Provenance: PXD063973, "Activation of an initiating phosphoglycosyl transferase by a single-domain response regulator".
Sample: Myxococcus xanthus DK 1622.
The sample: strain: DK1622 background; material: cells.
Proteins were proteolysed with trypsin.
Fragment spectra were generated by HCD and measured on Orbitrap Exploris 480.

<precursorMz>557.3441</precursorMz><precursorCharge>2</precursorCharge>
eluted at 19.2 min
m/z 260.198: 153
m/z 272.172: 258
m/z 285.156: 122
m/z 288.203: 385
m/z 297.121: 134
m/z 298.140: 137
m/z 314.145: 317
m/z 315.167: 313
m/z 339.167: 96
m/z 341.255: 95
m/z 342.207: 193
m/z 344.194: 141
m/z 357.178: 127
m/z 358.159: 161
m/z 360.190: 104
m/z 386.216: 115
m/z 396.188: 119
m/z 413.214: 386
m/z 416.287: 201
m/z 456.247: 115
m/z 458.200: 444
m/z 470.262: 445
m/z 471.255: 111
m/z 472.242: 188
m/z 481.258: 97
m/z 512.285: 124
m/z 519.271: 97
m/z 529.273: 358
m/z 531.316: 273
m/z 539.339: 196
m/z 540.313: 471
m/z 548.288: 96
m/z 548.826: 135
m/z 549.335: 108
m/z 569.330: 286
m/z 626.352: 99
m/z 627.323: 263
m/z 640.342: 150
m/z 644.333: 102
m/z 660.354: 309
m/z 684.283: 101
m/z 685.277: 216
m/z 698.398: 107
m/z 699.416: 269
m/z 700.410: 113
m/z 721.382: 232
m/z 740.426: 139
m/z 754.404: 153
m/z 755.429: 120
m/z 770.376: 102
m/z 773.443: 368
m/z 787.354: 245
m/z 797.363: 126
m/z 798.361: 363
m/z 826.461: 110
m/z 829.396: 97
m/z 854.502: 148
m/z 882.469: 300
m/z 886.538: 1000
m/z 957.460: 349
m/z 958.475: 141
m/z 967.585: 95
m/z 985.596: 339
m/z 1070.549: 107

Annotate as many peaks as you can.
260.198 y2; 416.287 y4; 531.316 y5; 660.354 y6; 773.443 y7; 985.596 y9; 341.255 b3; 755.429 b7; 854.502 b8; 967.585 b9; 358.159 int(IEN[Deamidated])

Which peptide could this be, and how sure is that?
KVLIEN[Deamidated]GVLK
Confidence: 0.90

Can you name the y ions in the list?
y2, y4, y5, y6, y7 and y9.

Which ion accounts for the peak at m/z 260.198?
m/z 260.198 is due to y2, that is, the last 2 residues (LK), charge 1+.

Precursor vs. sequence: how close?
The theoretical m/z is 557.3475, which gives an error of -6.2 ppm.